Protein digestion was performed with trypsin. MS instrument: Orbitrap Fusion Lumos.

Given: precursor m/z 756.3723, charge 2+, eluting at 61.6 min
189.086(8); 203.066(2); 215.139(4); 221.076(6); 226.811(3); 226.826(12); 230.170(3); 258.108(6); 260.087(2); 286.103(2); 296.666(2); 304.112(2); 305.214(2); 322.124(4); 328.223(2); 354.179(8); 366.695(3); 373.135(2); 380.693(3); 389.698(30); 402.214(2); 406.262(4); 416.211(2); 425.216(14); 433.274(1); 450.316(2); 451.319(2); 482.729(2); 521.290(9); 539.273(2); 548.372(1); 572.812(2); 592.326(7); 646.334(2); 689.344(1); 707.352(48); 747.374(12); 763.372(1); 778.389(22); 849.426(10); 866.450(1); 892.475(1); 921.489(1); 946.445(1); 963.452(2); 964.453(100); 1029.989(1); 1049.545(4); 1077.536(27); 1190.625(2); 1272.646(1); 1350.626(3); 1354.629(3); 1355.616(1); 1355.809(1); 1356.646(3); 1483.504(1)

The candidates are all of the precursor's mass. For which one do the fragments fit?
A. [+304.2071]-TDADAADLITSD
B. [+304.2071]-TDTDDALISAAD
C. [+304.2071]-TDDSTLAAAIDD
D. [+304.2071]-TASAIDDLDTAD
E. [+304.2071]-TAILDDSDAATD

A, i.e. [+304.2071]-TDADAADLITSD. Matched b and y ions by option: 11 for A, 2 for B, 2 for C, 1 for D and 1 for E.

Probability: 0.99
Peak identities:
189.086,internal TS
203.066,y2-H2O
215.139,internal IT
221.076,y2
258.108,internal ADA
304.112,y3-H2O
305.214,tag ion
322.124,y3
328.223,internal LIT
373.135,internal DADA
406.262,b1
521.290,b2
592.326,b3
689.344,b4-H2O
707.352,b4
747.374,precursor-H2O 2+
778.389,b5
849.426,b6
946.445,b7-H2O
964.453,b7
1049.545,a8
1077.536,b8
1190.625,b9